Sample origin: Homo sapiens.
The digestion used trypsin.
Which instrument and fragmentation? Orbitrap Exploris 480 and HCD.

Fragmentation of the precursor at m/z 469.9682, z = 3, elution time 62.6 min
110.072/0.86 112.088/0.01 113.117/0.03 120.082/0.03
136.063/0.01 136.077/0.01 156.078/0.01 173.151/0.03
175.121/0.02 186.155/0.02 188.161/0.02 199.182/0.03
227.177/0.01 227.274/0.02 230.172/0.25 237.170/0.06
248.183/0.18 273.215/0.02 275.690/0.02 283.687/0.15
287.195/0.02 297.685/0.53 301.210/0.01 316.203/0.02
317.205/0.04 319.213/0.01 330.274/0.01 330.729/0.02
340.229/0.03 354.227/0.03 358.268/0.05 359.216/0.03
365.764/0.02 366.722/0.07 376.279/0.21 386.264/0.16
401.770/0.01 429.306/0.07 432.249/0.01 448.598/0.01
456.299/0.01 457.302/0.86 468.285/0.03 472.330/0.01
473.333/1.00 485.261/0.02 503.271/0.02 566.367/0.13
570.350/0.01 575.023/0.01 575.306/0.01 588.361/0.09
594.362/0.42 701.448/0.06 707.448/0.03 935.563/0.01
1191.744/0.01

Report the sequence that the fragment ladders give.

The neutral mass of the precursor (m/z 469.9682, 3+) is 1406.883 Da.

y ladder from the C-terminus, baseline water + proton = 19.018:
y1 376.279: +357.261 = K(+229.16)
y2 473.333: +97.054 = P
y3 588.361: +115.028 = D
y4 701.448: +113.087 = L/I
The whole peptide (MH+) lies 706.44 above the last y ion, matching a stretch of undetermined residues

With a proton (1.007) as the starting point, the b ladder from the N-terminus reads:
b1 287.195: +286.188 = G with the terminal +229.16
b2 386.264: +99.069 = V
b3 457.302: +71.038 = A
b4 594.362: +137.060 = H
b5 707.448: +113.086 = L/I
b7 935.563: +228.115 = a gap that could be D + L/I, or E + V
Step from the last b ion to MH+ less water: 454.32 = a gap that could be K(+229.16) + P

[+229.1629]-GVAHIIDPK[+229.1629], calculated mass 1406.865 Da, is the peptide that was matched. The steps do not tell L from I, so the letters chosen there are not shown by the ladders.

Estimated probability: 99%
Peak annotations:
110.072  H immonium
199.182  internal II-CO
227.177  internal II
230.172  tag ion
237.170  y2²⁺
287.195  b1
297.685  b4²⁺
354.227  b5²⁺
358.268  a2
376.279  y1
386.264  b2
429.306  a3
457.302  b3
468.285  b7²⁺
473.333  y2
566.367  a4
570.350  y3-H2O
588.361  y3
594.362  b4
701.448  y4
707.448  b5
935.563  b7